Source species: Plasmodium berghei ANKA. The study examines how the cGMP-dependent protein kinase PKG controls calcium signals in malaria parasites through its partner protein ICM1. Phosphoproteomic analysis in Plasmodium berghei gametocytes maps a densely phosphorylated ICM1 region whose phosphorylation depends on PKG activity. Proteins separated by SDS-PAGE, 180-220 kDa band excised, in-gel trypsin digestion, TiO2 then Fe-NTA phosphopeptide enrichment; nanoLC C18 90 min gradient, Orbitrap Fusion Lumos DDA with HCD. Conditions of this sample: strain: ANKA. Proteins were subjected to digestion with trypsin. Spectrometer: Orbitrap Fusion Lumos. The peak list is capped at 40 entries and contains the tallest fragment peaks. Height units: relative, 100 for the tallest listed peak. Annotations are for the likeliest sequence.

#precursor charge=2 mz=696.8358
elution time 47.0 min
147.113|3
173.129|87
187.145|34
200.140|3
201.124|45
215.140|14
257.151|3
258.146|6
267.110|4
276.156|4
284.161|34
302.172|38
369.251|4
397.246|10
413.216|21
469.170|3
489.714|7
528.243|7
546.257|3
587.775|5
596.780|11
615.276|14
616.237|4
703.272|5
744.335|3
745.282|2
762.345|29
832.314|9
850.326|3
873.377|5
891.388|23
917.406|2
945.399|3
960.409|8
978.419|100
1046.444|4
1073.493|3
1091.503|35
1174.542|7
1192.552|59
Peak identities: y1 (147.113), a2 (173.129), IT-CO internal (187.145), b2 (201.124), IT internal (215.140), y2-H2O (258.146), HE internal (267.110), y2 (276.156), b3-H2O (284.161), b3 (302.172), b4-H2O (397.246), y3 (413.216), SDHE internal (469.170), y8++ (489.714), y4 (528.243), y9++ (546.257), y10-H2O++ (587.775), y10++ (596.780), y5 (615.276), y6-H2O (744.335), y6 (762.345), y7-H2O (873.377), y7 (891.388), y8-H2O (960.409), y8 (978.419), y9-H2O (1073.493), y9 (1091.503), y10-H2O (1174.542), y10 (1192.552)
Match: SITLSEFSDHEK
Match confidence: confident
Modifications: none
Formula: C60H93N15O23
Calculated mass: 1391.6569 Da
Protein match: LCCL domain-containing protein (PBANKA_1300700, A0A509API0)
Protein's organism: Plasmodium berghei
Measured neutral mass: 1391.657 Da